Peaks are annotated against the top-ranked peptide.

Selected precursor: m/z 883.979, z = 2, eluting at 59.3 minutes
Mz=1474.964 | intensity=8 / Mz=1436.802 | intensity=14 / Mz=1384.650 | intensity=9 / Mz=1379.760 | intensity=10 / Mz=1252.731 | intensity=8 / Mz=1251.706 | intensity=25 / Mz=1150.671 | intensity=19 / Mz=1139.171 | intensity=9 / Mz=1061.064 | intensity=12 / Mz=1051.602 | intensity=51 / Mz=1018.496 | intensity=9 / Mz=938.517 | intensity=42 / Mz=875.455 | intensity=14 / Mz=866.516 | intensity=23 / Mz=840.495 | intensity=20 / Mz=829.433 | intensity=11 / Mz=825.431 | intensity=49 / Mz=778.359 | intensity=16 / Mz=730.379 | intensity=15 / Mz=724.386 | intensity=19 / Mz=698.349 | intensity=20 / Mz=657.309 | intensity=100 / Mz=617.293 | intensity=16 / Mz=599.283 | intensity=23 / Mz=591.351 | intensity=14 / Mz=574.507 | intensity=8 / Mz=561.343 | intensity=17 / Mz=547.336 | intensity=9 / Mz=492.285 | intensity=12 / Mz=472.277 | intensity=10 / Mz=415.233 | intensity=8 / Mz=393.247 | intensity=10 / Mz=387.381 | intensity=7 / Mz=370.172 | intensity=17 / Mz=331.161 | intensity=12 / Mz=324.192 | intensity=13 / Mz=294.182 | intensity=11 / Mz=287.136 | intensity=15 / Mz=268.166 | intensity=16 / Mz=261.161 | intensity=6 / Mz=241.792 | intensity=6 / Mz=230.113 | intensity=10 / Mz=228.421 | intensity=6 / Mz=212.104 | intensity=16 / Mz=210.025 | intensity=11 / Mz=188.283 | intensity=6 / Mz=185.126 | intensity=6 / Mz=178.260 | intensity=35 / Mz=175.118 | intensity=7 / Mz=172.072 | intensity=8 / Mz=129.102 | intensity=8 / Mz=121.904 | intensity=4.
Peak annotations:
ion	m/z
y(1) +R	175.118
y(8)	724.386
y(9) +T	825.431
y(10) +I	938.517
y(11) +L	1051.602
y(12) +V	1150.671
y(13) +T	1251.706
y(14) +Q	1379.760
y(15) +G	1436.802
b(2) +[Carbamyl]-SV	230.113
b(3) +T	331.161
b(6) +GQT	617.293
b(8) +VL	829.433
b(2)-H2O	212.104
b(4)-H2O	370.172
b(6)-H2O	599.283
b(7)-H2O	698.349
precursor-NH3++	875.455
TGQ internal	287.136
Assignment: [Carbamyl]-SVTGQTVLITGAGHGIGR, probable, 85%
Modifications: carbamylation on the N-terminus; Monoisotopic mass: 1765.9435 Da; Intensity explained: 46%; Cleavages seen: 10 of 17; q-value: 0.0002; Protein: 17-beta-hydroxysteroid dehydrogenase 13 (Hsd17b13, Q8VCR2); Location: 33-50; Species: Mus musculus; Residues whose order the peaks leave open: S1-V2, G11-G17

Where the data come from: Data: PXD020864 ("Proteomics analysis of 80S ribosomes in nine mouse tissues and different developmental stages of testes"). The sample was sourced from Mus musculus. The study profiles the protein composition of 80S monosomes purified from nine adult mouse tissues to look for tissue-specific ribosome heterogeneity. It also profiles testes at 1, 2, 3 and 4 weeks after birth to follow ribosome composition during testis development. Protease: trypsin. Recorded with HCD fragmentation (instrument: Orbitrap Fusion Lumos).